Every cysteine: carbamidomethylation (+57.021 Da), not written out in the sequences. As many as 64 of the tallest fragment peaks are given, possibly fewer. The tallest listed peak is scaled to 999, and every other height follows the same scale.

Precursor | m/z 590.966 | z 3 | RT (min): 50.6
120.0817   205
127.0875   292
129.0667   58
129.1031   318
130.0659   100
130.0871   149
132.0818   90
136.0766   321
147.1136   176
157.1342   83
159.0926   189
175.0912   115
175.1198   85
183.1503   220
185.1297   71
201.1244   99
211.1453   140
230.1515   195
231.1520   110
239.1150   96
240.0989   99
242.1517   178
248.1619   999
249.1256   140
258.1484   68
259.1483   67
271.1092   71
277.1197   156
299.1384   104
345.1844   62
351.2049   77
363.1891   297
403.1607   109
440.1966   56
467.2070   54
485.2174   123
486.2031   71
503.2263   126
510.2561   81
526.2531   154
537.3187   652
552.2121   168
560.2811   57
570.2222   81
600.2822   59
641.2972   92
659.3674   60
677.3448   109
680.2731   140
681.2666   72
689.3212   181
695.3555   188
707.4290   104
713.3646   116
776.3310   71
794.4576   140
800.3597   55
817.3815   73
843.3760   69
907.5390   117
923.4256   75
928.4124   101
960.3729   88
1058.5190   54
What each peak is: 147.1136 (y1), 248.1619 (y2), 363.1891 (y3), 526.2531 (y4), 689.3212 (y5), 817.3815 (y6), 1058.5190 (y8), 503.2263 (b5), 600.2822 (b6), 713.3646 (b7), 129.1031 (y1-18), 130.0871 (y1-17), 230.1515 (y2-18), 928.4124 (y7-17), 485.2174 (b5-18), 695.3555 (b7-18), 570.2222 (int QYYN(deam)), 136.0766 (immonium Y), 159.0926 (immonium W)
Proposed peptide: WTGSAPILQQYYN(deam)TK
Confidence: 99%
PTMs: deamidation on N13 | Calculated monoisotopic mass: 1769.8625 Da | Cleavages seen: 9 of 14 | Protein: Protein-glutamine gamma-glutamyltransferase 4 (TGM4, P49221) | Species: Homo sapiens | Precursor neutral mass: 1769.876 Da

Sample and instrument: Sampled organism(s): Homo sapiens. Enzymatic digestion was performed using trypsin. Fragmentation was done with HCD.